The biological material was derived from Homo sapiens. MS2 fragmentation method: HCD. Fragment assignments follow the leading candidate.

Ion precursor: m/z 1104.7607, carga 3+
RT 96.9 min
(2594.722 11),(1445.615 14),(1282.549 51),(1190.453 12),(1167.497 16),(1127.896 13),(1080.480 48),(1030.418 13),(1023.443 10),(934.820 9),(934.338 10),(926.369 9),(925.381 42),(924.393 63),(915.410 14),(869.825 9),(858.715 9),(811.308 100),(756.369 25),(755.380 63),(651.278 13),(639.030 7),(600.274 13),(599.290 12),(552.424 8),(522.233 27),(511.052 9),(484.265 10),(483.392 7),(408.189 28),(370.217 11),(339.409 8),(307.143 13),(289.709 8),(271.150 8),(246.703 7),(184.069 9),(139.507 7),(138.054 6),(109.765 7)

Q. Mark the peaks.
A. b2+ (271.150); y2+ (307.143); b3+ (370.217); y3+ (408.189); b4+ (484.265); y4+ (522.233); b5+ (599.290); y5+ (651.278); b7+ (755.380); y6+ (811.308); b15++ (869.825); b8+ (915.410); y7+ (924.393); b16++ (934.338); y8+ (1023.443); b9+ (1030.418); y9+ (1080.480); y10+ (1167.497); b10+ (1190.453); y11+ (1282.549); y12+ (1445.615)

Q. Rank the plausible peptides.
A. NRVNDGVC(cam)DC(cam)C(cam)DGTDEYN(deam)SGVIC(cam)ENTC(cam)K
Confidence in the match: 99%
Not ruled out: n/a

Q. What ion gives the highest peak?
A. m/z 811.308, ion y6+, the last 6 residues (CENTCK), charge 1+.